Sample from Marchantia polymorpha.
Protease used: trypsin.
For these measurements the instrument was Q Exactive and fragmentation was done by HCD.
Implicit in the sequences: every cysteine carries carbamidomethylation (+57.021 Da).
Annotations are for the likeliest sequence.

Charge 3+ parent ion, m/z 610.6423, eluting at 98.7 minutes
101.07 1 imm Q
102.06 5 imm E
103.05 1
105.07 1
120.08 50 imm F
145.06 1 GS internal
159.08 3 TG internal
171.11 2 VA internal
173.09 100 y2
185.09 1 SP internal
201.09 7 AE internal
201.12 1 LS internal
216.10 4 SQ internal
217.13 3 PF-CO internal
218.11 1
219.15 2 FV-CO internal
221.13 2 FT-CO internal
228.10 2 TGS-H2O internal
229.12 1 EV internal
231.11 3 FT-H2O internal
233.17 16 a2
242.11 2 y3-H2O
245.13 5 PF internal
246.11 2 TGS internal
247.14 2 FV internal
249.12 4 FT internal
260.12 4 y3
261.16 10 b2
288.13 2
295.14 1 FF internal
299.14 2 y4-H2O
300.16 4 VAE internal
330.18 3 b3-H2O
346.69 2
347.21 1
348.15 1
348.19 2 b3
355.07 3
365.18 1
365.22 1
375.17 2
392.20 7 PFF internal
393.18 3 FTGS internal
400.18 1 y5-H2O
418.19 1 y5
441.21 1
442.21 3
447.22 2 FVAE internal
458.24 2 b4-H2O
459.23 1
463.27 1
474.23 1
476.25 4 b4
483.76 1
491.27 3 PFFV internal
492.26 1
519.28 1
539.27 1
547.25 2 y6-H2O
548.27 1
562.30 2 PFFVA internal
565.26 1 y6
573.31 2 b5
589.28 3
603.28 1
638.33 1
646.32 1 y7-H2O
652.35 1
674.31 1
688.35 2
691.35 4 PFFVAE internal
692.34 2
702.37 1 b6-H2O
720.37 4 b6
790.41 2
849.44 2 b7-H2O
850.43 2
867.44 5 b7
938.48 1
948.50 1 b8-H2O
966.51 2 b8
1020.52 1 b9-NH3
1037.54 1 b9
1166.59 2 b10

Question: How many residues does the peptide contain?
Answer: 17 residues in total.

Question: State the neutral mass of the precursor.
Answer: M = (m/z − 1.00728) × 3 = 1828.905 Da.

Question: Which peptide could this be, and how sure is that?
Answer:
* FLSQPFFVAEVFTGSPG | 0.99

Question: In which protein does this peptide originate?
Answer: ATP synthase subunit beta, chloroplastic (atpB, P06284), residues 428 to 444.